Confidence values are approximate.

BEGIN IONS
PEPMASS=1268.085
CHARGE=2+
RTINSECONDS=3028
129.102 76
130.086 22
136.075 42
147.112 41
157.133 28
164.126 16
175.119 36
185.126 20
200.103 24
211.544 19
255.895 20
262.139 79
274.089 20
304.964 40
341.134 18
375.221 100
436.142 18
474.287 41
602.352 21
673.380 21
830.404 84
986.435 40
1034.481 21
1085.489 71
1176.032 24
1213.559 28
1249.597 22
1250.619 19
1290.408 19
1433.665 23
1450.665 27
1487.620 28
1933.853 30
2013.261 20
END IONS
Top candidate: AIYNSGQDHVQNEENYAQVLDK
Match confidence: 90%
Matched peaks: 147.112 (y1), 262.139 (y2), 375.221 (y3), 474.287 (y4), 602.352 (y5), 673.380 (y6), 1450.665 (y12), 1176.032 (y20^2), 185.126 (b2), 986.435 (b9), 1085.489 (b10), 1213.559 (b11), 1933.853 (b17), 129.102 (y1-18), 130.086 (y1-17), 1433.665 (y12-17), 157.133 (a2), 200.103 (internal AQ), 136.075 (Imm-Y)

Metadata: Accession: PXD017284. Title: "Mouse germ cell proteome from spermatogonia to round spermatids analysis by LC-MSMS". Sample species: Mus musculus. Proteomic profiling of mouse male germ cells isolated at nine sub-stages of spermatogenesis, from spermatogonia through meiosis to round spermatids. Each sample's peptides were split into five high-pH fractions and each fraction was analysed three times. Recorded for this sample: material: male germ cells; fraction: fraction 1. Digest: trypsin. The fragmentation method was HCD, and the measurements were made on Q Exactive HF.